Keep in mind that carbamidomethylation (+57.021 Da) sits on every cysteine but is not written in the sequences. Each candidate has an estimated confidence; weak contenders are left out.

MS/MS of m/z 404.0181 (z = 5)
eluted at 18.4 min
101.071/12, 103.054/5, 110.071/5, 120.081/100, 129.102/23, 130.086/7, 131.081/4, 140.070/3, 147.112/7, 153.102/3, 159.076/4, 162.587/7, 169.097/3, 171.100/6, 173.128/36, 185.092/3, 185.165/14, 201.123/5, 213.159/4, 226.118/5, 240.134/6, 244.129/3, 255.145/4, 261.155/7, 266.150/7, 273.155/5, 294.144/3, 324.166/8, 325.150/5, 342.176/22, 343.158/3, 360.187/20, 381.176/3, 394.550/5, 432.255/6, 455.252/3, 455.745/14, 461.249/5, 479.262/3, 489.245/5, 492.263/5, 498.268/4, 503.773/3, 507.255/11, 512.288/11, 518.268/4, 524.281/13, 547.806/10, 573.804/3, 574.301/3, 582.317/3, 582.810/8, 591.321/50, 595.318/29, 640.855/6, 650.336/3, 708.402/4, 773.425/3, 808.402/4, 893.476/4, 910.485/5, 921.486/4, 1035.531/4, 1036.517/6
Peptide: KGSSFQTVSALHRENLNK
ID confidence: 0.99
Elemental formula: C86H142N28O28
Intensity explained: 69%
Cleavages seen: 11 of 17
Neutral mass: 2015.054 Da
Fragment ions: 101.071: imm(Q), 110.071: imm(H), 120.081: imm(F), 129.102: y1-18, 130.086: y1-17, 131.081: y2^2, 147.112: y1, 159.076: internal SA, 169.097: b2-17, 173.128: internal TV-28, 201.123: internal TV, 244.129: y2-17, 255.145: b3-18, 261.155: y2, 273.155: b3, 342.176: b4-18, 343.158: b4-17, 360.187: b4, 394.550: y10^3, 455.745: y7^2, 479.262: a5, 489.245: b5-18, 503.773: y8-17^2, 507.255: b5, 512.288: y8^2, 547.806: y9^2, 582.317: y10-18^2, 582.810: y10-17^2, 591.321: y10^2, 640.855: y11^2, 773.425: y6, 910.485: y7

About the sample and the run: Origin (species): Homo sapiens. The sample: material: right atrium biopsy; clinical group: mitral valve regurgitation; fraction: 8. The protein sample was treated with trypsin for digestion. The peptide ions were fragmented by HCD; the mass spectrometer was Q Exactive.